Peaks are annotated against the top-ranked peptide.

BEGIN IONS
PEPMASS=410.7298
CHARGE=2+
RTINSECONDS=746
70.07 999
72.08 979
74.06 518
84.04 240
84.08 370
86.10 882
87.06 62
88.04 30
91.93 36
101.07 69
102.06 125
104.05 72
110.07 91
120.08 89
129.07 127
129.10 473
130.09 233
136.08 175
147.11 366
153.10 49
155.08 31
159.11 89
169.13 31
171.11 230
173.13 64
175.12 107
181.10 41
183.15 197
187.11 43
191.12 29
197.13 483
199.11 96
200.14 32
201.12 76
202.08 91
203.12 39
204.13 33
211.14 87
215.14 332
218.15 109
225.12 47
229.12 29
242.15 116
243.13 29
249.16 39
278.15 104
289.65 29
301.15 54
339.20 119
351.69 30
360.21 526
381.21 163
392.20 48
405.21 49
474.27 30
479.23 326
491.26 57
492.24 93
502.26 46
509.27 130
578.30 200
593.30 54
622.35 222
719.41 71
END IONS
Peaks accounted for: y1 +K at 147.11, y2 +A at 218.15, y3 +Y at 381.21, y4 +Q at 509.27, y5 +L at 622.35, y6 +P at 719.41, y6 2+ at 360.21, b2 +TP at 199.11, y1-H2O at 129.10, y1-NH3 at 130.09, y2-H2O at 200.14, y2-NH3 at 201.12, y4-H2O at 491.26, y4-NH3 at 492.24, y6-NH3 2+ at 351.69, b2-H2O at 181.10, a1 at 74.06, a2 at 171.11, internal PL-CO at 183.15, internal PL at 211.14, internal LQ at 242.15, internal PLQ at 339.20, internal LQY at 405.21, internal PLQY at 502.26, imm. P at 70.07, imm. Q-NH3 at 84.04, imm. K-NH3 at 84.08, imm. L/I at 86.10, imm. Q at 101.07, imm. Y at 136.08
Assignment: TPLQYAK
Confidence: fairly high, 90%
PTMs: none
Chemical formula: C38H61N9O11
Intensity explained: 63%
Source protein: Proposed homoserine kinase (Cthe_1292, A3DEZ5)
Location: 23-29
Protein's organism: Acetivibrio thermocellus
Observed mass: 819.445 Da
Order not fixed by the main ion series: none

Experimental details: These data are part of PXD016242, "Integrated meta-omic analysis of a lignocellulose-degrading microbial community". Experimental condition: organism: SEM1b microbial consortium (Ruminiclostridium thermocellum, Coprothermobacter proteolyticus, Methanothermobacter thermautotrophicus and others); material: cells from culture; medium: spruce cellulose medium; time: 13 h. The peptides result from digestion with trypsin. Fragmentation by HCD; spectra measured on Q Exactive.